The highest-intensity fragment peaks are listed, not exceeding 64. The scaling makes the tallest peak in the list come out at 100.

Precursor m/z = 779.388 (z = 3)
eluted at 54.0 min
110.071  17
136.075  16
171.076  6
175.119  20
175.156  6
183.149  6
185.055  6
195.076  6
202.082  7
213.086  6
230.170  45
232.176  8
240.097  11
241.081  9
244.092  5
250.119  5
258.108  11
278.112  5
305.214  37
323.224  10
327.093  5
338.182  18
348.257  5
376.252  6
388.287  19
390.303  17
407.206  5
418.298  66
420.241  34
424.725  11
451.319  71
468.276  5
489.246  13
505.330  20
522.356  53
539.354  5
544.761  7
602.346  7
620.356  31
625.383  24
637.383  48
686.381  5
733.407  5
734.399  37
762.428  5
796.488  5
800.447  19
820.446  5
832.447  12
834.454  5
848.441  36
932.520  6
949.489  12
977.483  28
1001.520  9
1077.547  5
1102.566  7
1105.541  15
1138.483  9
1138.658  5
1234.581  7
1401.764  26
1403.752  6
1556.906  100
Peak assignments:
y1 451.319
y2 522.356
y3 637.383
y4 800.447
y6 1001.520
y7 1102.566
b1 418.298
b2 505.330
b3 620.356
b4 734.399
b5 848.441
b6 977.483
b7 1105.541
b8 1234.581
b3-H2O 602.346
a1 390.303
a5 820.446
a6 949.489
a7 1077.547
internal SN 202.082
internal EQ-H2O 240.097
internal NE 244.092
internal NY-CO 250.119
internal EQ 258.108
internal NY 278.112
immonium Y 136.075
tag ion 305.214
First choice: [TMTpro]-ISDNNEQETSNYDAK[TMTpro] [0.99]
Mods: a TMTpro tag on the N-terminus and a TMTpro tag on K15 | Chemical formula: C85[13C]14H156N22[15N]4O38 | Cleavages seen: 13 of 14 | Protein match: General transcription factor IIIC, polypeptide 3 (Gtf3c3, Q3TMP1) | Position in protein: 592-606 | Order not shown by the fragments: S10-N11

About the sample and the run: The sample under study is from Mus musculus. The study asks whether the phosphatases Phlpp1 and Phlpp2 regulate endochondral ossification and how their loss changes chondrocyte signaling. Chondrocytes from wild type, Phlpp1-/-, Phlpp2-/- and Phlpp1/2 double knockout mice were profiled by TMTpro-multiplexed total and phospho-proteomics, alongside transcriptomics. The sample: material: chondrocytes; extract: total protein (unenriched); fraction: 03. Digestion of the proteins employed trypsin. Acquired on Orbitrap Fusion Lumos.